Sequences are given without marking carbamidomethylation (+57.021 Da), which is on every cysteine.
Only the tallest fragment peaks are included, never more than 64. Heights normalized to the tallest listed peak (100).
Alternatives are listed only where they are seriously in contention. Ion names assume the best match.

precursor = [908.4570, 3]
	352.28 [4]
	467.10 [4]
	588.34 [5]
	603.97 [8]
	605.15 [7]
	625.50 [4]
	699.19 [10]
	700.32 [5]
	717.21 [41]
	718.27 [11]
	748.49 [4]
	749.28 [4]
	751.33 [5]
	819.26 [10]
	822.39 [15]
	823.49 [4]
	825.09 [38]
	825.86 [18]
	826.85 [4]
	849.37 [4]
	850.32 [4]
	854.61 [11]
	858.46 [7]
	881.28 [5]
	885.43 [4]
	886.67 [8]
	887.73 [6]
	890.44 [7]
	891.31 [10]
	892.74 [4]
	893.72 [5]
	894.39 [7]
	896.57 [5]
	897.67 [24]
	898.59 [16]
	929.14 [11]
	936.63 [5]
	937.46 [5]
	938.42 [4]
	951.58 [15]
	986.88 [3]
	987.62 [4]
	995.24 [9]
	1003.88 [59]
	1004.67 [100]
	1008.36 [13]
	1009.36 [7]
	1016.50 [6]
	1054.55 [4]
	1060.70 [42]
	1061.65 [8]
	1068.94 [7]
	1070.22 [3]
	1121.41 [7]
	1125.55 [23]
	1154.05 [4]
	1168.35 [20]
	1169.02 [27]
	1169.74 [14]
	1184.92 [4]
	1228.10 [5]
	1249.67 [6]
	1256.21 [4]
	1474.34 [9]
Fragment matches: 1003.88 y19++, 1060.70 y20++, 717.21 b6, 825.09 y23+++, 1169.02 y22++, 897.67 y17++, 1125.55 y21++, 951.58 b17++, 822.39 y8, 1008.36 y10, 718.27 b6 iso1, 854.61 y16++, 929.14 b8, 819.26 y23-H2O+++ or y23-NH3+++, 699.19 b6-H2O, 995.24 y19-H2O++ or y19-NH3++, 1474.34 b13, 603.97 b5, 858.46 b15++, 1009.36 y10 iso1, 1121.41 y11, 1249.67 y12, 751.33 y7, 893.72 b16++, 588.34 y6, 700.32 b6-H2O iso1, 823.49 y8 iso1, 748.49 y14++, 986.88 b18++
Likeliest peptide: YSHSEIPDSPDFVKLADAYGITAAR
P(correct): 99%
Alternative assignments: none found
Mods: none
Formula: C122H183N31O40
Monoisotopic mass: 2722.3239 Da
Matched intensity: 57%
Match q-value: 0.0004
Source protein: Acetolactate synthase (C8U37_10844, A0A2T5IKX7)
Species: Trichococcus patagoniensis
Neutral mass: 2722.349 Da

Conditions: Material from Trichococcus patagoniensis was analysed. The sample: strain: DSM 18806T; material: cells; treatment: growth at 0 °C; extract: French press lysate, in-gel tryptic digest; fraction: gel slice b. Proteins were proteolysed with trypsin. The measurements used LTQ Orbitrap as the mass spectrometer and CID for fragmentation. Low-resolution MS/MS; allow 0.5 m/z on fragment masses.